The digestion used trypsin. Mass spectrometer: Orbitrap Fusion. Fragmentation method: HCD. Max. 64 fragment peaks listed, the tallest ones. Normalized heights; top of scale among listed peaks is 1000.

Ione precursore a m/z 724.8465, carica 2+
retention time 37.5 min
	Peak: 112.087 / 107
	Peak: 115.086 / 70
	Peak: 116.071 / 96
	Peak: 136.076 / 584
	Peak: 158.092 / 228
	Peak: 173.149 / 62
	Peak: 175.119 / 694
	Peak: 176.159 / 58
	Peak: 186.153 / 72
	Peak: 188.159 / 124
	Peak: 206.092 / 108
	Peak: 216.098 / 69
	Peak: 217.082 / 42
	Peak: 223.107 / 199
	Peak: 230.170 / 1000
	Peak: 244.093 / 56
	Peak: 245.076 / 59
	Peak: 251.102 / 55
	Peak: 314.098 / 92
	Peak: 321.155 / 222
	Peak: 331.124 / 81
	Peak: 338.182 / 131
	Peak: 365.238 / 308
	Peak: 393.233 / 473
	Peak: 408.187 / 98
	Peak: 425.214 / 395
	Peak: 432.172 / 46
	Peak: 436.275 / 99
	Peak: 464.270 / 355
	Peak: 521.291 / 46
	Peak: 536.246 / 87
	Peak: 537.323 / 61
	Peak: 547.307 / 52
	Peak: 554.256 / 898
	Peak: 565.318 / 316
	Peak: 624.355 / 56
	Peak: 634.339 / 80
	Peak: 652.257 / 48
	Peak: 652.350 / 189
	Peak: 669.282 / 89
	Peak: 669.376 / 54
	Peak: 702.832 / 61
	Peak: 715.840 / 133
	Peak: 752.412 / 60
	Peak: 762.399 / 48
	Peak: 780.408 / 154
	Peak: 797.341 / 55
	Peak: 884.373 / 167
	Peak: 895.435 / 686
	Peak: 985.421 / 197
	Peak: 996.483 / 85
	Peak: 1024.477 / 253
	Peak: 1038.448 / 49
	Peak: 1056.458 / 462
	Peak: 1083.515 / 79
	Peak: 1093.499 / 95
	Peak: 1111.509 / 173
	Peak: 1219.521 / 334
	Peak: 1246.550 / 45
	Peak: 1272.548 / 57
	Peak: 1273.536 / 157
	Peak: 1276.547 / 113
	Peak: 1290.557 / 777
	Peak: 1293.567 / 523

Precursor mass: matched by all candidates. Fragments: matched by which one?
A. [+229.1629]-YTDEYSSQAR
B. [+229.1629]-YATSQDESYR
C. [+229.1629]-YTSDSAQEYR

[+229.1629]-YATSQDESYR, listed as B.

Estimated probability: 0.99
Fragment matches: 112.087 = Imm-R-NH3; 136.076 = Imm-Y; 158.092 = y1-NH3; 175.119 = y1; 216.098 = int(SQ); 217.082 = int(ES); 223.107 = int(SY-CO); 230.170 = cleaved tag; 244.093 = int(QD); 245.076 = int(DE); 251.102 = int(SY); 321.155 = y2-NH3; 331.124 = int(SQD); 338.182 = y2; 365.238 = a1; 393.233 = b1; 408.187 = y3-NH3; 425.214 = y3; 432.172 = int(TSQD); 436.275 = a2; 464.270 = b2; 536.246 = y4-H2O; 537.323 = a3; 547.307 = b3-H2O; 554.256 = y4; 565.318 = b3; 624.355 = a4; 634.339 = b4-H2O; 652.257 = y5-NH3; 652.350 = b4; 669.282 = y5; 715.840 = precursor-H2O++; 752.412 = a5; 762.399 = b5-H2O; 780.408 = b5; 797.341 = y6; 884.373 = y7; 895.435 = b6; 985.421 = y8; 996.483 = a7; 1024.477 = b7; 1038.448 = y9-H2O; 1056.458 = y9; 1083.515 = a8; 1093.499 = b8-H2O; 1111.509 = b8